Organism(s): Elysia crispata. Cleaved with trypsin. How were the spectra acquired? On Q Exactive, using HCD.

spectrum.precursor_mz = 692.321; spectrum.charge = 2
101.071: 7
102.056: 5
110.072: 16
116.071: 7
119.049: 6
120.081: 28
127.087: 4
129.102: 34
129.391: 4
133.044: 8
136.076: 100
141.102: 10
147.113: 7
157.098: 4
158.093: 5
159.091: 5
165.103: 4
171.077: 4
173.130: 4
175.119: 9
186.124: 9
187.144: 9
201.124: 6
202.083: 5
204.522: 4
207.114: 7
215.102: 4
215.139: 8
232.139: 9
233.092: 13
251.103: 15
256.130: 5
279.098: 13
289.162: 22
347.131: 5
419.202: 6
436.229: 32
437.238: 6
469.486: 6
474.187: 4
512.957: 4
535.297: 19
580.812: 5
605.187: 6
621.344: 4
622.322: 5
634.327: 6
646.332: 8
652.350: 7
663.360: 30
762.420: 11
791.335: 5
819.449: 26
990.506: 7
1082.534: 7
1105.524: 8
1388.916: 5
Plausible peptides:
1. YDDGNGVQVFGGR (99%)
Modifications: none
Monoisotopic mass: 1382.6215 Da
Share of listed intensity explained: 64%
Bond coverage: 10 of 12
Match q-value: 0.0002
Taxon: Elysia crispata
Observed mass: 1382.627 Da
Order not fixed by the main ion series: Y1-D2, G4-N5
Labelled peaks: 136.076 immonium Y, 129.102 internal GV-CO, 436.229 y4, 663.360 y6, 120.081 immonium F, 819.449 y8, 289.162 y3, 535.297 y5, 251.103 a2, 279.098 b2, 762.420 y7, 232.139 y2, 175.119 y1, 1105.524 y11, 646.332 y6-NH3, 101.071 immonium Q, 990.506 y10, 605.187 b6-NH3, 419.202 y4-NH3, 158.093 y1-NH3, 157.098 internal GV